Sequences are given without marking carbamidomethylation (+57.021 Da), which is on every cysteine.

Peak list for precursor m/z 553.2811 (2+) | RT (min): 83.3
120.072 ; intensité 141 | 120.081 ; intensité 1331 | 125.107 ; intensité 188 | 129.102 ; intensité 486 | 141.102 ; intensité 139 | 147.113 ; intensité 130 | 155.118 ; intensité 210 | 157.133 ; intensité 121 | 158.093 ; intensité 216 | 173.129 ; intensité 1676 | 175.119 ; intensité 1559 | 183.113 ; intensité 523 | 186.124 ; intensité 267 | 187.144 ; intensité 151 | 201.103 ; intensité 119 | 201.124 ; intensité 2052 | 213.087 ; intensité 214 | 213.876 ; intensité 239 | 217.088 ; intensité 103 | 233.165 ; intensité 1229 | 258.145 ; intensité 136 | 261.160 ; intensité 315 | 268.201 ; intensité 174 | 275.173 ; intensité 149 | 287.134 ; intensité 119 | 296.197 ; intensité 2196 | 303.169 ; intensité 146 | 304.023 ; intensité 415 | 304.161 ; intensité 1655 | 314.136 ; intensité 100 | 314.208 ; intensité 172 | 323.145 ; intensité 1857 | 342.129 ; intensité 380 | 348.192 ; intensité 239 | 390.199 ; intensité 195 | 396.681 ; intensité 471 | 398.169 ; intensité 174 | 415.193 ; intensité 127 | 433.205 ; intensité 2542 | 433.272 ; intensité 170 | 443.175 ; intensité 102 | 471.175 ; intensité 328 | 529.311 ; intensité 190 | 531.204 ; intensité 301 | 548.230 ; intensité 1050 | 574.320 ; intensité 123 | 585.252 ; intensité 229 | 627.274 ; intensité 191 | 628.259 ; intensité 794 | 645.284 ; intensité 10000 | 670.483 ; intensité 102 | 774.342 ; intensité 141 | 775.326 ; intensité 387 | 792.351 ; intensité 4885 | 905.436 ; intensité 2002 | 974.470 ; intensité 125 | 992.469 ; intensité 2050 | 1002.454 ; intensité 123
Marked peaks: [(120.081, "imm(F)"), (158.093, "y1-NH3"), (173.129, "a2"), (175.119, "y1"), (183.113, "b2-H2O"), (201.124, "b2"), (213.087, "int. PD"), (233.165, "int. IF-CO"), (261.160, "int. IF"), (287.134, "y2-NH3"), (296.197, "b3-H2O"), (304.161, "y2"), (314.136, "y5-H2O²⁺"), (314.208, "b3"), (323.145, "y5²⁺"), (342.129, "int. PDE"), (348.192, "int. SIF"), (396.681, "y6²⁺"), (415.193, "y3-H2O"), (433.205, "y3"), (471.175, "int. PDEE"), (531.204, "y4-NH3"), (548.230, "y4"), (627.274, "y5-H2O"), (628.259, "y5-NH3"), (645.284, "y5"), (774.342, "y6-H2O"), (775.326, "y6-NH3"), (792.351, "y6"), (905.436, "y7"), (992.469, "y8")]
Peptide candidates: {"LSIFPDEER": "99%"}
Calculated monoisotopic mass: 1104.5451 Da | Error: +2.3 ppm | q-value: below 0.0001 | Neutral mass: 1104.548 Da | Order not fixed by the main ion series: none

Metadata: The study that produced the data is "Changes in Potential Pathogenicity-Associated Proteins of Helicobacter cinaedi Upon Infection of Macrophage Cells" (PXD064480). The biological material was derived from Helicobacter cinaedi CCUG 18818 = ATCC BAA-847. Conditions of this sample: strain: ATCC BAA-847. The digestion used trypsin. The data come from Q Exactive HF.